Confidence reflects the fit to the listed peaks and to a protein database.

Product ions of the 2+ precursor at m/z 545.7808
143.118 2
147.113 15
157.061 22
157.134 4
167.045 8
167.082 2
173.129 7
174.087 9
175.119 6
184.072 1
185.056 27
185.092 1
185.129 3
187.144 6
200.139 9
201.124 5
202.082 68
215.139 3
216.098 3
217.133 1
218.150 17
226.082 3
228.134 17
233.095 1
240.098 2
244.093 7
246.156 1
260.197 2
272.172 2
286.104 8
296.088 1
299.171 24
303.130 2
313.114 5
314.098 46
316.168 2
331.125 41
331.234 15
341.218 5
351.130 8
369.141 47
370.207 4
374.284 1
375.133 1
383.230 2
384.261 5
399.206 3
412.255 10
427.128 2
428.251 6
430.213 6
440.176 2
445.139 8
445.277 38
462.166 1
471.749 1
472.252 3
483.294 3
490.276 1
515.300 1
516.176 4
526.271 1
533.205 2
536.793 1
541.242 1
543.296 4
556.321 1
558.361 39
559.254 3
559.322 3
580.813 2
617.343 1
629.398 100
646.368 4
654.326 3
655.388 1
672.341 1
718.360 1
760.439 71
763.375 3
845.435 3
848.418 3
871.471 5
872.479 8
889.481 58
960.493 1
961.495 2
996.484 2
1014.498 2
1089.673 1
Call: SNEMAINLAK [firm, 99%]
Mods: none
Chemical formula: C45H79N13O16S
Calculated mass: 1089.5488 Da
Precursor mass error: -1.6 ppm
Matched intensity: 76%
Backbone bonds with an ion: 8 of 9
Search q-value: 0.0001
Measured neutral mass: 1089.547 Da
Residues the ladder does not order: S1-N2
Assigned peaks: y1+ = 147.113; internal AI-CO = 157.134; a2+ = 174.087; b2-H2O+ = 184.072; b2-NH3+ = 185.056; internal AI = 185.129; y2-H2O+ = 200.139; y2-NH3+ = 201.124; b2+ = 202.082; internal NE-CO = 216.098; y2+ = 218.150; internal NE-H2O = 226.082; internal IN = 228.134; internal NE = 244.093; internal AIN = 299.171; a3+ = 303.130; b3-H2O+ = 313.114; b3-NH3+ = 314.098; internal MAI = 316.168; b3+ = 331.125; y3+ = 331.234; internal INL = 341.218; internal NEM = 375.133; internal AINL = 412.255; y4-NH3+ = 428.251; internal MAIN = 430.213; b4-NH3+ = 445.139; y4+ = 445.277; b4+ = 462.166; b5-NH3+ = 516.176; b5+ = 533.205; y5+ = 558.361; y6+ = 629.398; y7+ = 760.439; y8-H2O+ = 871.471; y8+ = 889.481

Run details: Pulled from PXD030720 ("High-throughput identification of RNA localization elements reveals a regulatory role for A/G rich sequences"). The sample was obtained from Mus musculus. The proteins had been digested by trypsin. The measurements were made on Q Exactive HF. Where isotope peaks gave a fragment's charge, it was converted to its singly charged m/z.